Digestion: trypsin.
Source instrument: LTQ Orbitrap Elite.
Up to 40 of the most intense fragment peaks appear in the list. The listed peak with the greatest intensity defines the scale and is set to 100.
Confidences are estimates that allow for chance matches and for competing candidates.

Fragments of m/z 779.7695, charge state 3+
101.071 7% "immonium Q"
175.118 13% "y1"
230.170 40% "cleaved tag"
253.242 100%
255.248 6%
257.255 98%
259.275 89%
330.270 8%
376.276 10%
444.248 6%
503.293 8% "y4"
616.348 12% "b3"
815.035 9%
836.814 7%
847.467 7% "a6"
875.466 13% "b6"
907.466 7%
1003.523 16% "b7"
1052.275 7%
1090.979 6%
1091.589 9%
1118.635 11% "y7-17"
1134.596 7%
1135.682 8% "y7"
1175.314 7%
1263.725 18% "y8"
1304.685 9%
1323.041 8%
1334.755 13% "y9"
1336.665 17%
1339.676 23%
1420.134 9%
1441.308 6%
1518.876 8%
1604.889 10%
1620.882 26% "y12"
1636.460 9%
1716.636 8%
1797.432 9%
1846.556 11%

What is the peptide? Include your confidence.
[Acetyl]-TDK[TMT6plex]TSAQAQQK[TMT6plex]FTNLR
Assignment confidence: 0.99

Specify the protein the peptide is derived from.
Centrosomal protein CEP135 (MGAL_10B079780, A0A8B6DNA3), residues 2 to 17.

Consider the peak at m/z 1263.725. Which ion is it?
Peak at m/z 1263.725, assigned y8: the last 8 residues (QQKFTNLR), charge 1+.

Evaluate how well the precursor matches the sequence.
Calculated m/z: 779.7691; error: +0.5 ppm.